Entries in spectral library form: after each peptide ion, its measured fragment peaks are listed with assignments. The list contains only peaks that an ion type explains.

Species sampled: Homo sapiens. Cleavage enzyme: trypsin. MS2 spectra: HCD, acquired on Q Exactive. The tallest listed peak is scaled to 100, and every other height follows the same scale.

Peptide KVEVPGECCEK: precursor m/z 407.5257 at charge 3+
101.1076 11 a1
102.0553 34 imm. E
129.1022 100 y1-H2O
130.0862 47 y1-NH3
147.1125 87 y1
211.1430 7 b2-NH3
258.1437 14 y2-H2O
339.2027 11 b3-H2O
357.2120 17 b3
379.1646 11 y3
383.1483 7 y7^2
428.2859 15 a4
456.2805 29 b4
482.1727 19 y4
611.2183 7 y5
668.2402 24 y6
How sure: 0.99

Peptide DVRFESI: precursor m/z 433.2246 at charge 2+
72.0815 39 imm. V
84.0449 11 imm. E-H2O
86.0970 100 imm. L/I
88.0398 5 a1
102.0553 6 imm. E
112.0873 5 imm. R-NH3
120.0809 12 imm. F
132.1017 36 y1
187.1074 28 a2
201.1229 5 y2-H2O
215.1020 4 b2
219.1340 11 y2
354.1750 3 b3-NH3
371.2026 11 b3
490.2735 4 a4
518.2702 3 b4
532.2861 5 int VRFE
647.3154 12 b5
706.3511 5 a6
734.3441 4 b6
How sure: 0.90

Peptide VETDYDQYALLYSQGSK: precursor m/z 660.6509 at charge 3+
137.0792 22 y3-H2O^2
147.1125 37 y1
201.1229 100 a2
229.1177 42 b2
291.1653 32 y3
402.1979 21 y4-NH3
407.1550 15 int YDQ
419.2286 25 y4
445.1987 13 b4
495.1728 15 int TDYD
506.2562 53 y5
651.3105 13 y6-H2O
669.3256 79 y6
782.4081 56 y7
851.3437 16 b7
895.4944 37 y8
How sure: 0.99

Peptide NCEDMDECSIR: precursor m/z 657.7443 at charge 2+
102.0553 31 imm. E
104.0531 23 imm. M
158.0921 15 y1-NH3
175.1187 88 y1
190.0640 100 a2
201.0324 26 b2-NH3
201.1228 10 int SI
205.0632 9 int CE-CO
215.0479 14 int CE-H2O
218.0589 71 b2
219.0805 9 int DM-CO
233.0583 16 int CE
245.0763 20 int ED
247.0742 10 int DM
271.1754 10 y2-NH3
288.2024 14 y2
330.0741 27 b3-NH3
347.1012 21 b3
348.0847 20 int CED
375.2344 20 y3
445.1004 15 b4-NH3
462.1281 11 b4
478.2432 57 y4
589.2776 18 y5-H2O
607.2871 95 y5
722.3149 94 y6
853.3546 78 y7
968.3801 77 y8
1079.4137 16 y9-H2O
1097.4205 39 y9
1200.4285 9 y10
How sure: 0.99